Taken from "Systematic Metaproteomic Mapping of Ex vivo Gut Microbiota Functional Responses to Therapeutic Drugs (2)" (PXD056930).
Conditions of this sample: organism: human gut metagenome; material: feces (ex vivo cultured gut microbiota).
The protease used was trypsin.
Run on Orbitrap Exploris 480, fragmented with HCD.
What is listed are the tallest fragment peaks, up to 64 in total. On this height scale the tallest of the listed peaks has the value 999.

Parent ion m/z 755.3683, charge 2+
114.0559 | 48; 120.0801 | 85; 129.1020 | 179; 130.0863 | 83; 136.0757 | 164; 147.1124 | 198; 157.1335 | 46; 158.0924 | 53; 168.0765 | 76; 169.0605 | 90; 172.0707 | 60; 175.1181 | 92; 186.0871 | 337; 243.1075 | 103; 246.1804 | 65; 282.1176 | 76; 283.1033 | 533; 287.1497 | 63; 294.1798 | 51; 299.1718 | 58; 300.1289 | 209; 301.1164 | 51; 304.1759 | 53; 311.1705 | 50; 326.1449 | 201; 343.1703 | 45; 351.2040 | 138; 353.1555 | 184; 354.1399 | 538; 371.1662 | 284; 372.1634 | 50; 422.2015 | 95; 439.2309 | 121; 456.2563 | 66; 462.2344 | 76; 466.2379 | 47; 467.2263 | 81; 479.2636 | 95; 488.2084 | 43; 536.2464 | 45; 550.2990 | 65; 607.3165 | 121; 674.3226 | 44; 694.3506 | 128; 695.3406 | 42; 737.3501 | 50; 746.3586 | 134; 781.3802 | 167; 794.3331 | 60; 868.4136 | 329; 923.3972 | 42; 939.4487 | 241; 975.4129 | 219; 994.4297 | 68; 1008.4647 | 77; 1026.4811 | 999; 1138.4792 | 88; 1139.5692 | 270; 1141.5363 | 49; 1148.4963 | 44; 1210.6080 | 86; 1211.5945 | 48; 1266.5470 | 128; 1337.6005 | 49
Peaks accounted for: 147.11 y1 +K, 294.18 y2 +F, 351.20 y3 +G, 479.26 y4 +Q, 550.30 y5 +A, 607.32 y6 +G, 694.35 y7 +S, 781.38 y8 +S, 868.41 y9 +S, 939.45 y10 +A, 1026.48 y11 +S, 1139.57 y12 +I, 1210.61 y13 +A, 186.09 b2 +QG, 300.13 b3 +N, 371.17 b4 +A, 129.10 y1-H2O, 130.09 y1-NH3, 462.23 y4-NH3, 1008.46 y11-H2O, 168.08 b2-H2O, 169.06 b2-NH3, 282.12 b3-H2O, 283.10 b3-NH3, 353.16 b4-H2O, 354.14 b4-NH3, 466.24 b5-H2O, 467.23 b5-NH3, 158.09 a2, 343.17 a4, 746.36 prec-H2O++, 172.07 internal GN, 243.11 internal GNA, 299.17 internal NAI, 120.08 imm(F)
Best candidate: QGNAISASSSGAQGFK
P(correct): 0.99
Intensity explained: 74% | Bond coverage: 14 of 15 | Measured neutral mass: 1508.722 Da | Order not fixed by the main ion series: Q1-G2